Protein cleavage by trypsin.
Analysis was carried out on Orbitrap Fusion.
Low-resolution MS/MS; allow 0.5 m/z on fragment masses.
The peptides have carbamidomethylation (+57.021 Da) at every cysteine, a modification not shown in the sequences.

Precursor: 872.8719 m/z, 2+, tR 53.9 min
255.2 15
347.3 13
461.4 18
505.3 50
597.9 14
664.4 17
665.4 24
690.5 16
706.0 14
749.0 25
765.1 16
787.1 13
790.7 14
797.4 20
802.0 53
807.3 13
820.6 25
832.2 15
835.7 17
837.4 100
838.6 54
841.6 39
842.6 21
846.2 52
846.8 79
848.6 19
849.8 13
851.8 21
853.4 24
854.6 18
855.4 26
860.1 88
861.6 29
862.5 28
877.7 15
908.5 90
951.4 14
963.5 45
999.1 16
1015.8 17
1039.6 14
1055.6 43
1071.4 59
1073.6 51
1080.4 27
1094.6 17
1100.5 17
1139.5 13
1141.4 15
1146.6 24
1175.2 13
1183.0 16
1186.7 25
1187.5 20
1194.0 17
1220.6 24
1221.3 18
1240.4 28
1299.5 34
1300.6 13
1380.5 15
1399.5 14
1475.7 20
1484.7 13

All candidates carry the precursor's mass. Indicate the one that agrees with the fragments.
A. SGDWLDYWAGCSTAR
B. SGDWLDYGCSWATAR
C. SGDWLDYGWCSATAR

Select C (SGDWLDYGWCSATAR). In terms of matched b and y ions, the counts are 7 for A, 8 for B and 11 for C.

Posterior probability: 99%
Explained peaks:
347.3,y3
505.3,y5
665.4,y6
837.4,b7
838.6,b7+i
908.5,y8
1071.4,y9
1080.4,b9
1240.4,b10
1299.5,y11
1300.6,y11+i
1380.5,b12-H2O